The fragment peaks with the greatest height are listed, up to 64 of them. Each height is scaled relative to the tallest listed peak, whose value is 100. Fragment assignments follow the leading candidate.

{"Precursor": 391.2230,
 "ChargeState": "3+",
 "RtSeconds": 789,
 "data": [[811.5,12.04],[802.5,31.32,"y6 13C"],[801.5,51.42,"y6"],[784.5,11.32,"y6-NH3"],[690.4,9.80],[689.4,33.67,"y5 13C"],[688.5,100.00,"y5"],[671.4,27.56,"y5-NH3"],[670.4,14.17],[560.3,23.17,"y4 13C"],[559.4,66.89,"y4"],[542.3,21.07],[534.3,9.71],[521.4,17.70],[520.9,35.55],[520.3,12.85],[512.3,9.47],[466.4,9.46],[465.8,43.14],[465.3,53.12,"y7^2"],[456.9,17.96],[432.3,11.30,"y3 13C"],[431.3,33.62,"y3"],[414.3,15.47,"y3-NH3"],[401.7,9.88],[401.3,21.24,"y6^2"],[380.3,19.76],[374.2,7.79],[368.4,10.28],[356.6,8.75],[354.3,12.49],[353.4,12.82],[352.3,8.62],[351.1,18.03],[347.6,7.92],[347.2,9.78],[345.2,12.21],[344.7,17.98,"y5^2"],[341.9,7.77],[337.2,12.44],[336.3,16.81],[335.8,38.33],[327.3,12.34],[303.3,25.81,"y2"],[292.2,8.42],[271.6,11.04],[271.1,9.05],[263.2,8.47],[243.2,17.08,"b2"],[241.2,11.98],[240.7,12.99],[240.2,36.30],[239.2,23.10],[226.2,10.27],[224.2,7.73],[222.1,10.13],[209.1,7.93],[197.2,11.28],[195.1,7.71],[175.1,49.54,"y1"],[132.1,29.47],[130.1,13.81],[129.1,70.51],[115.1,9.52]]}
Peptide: NQKIEQQKR
Conf.: 99%
Not ruled out: none
Modified residues: none
Precursor error: +0.2 ppm
Matched intensity: 44%
Cleavages seen: 7 of 8
From protein: Small ribosomal subunit protein bS18c (rps18, O20032)
Location: 40-48

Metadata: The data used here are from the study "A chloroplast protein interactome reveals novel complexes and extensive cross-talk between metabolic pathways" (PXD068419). The sample was taken from Chlamydomonas reinhardtii. The sample: material: cells; genotype: expressing Venus-3xFLAG-tagged chloroplast protein; treatment: anti-FLAG affinity purification; medium: TP medium, air bubbling, 150 umol photons m-2 s-1 light; extract: FLAG pull-down eluate, in-gel tryptic digest. Proteolytic enzyme: trypsin. Instrument: Orbitrap Fusion Lumos. Expect fragment mass errors of up to 0.5 m/z.